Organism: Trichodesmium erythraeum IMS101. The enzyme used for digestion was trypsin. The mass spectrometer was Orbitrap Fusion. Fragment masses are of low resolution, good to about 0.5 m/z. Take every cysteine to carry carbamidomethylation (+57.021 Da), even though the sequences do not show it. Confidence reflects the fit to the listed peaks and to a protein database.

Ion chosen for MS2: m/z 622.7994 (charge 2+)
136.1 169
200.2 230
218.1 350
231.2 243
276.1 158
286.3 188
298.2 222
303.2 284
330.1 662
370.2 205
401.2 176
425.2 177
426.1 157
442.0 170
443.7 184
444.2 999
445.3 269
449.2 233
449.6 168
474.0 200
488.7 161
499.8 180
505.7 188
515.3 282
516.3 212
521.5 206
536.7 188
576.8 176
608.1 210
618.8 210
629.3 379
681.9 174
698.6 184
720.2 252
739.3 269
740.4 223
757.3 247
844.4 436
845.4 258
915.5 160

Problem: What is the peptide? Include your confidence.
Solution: [-17.0265]-QFAASQNAPEAK - 0.99

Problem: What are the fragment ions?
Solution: 444.2 (y4); 330.1 (b3); 844.4 (y8); 629.3 (y6); 218.1 (y2); 515.3 (y5); 445.3 (y4 iso1); 845.4 (y8 iso1); 757.3 (y7); 231.2 (a2); 200.2 (y2-H2O); 401.2 (b4); 915.5 (y9)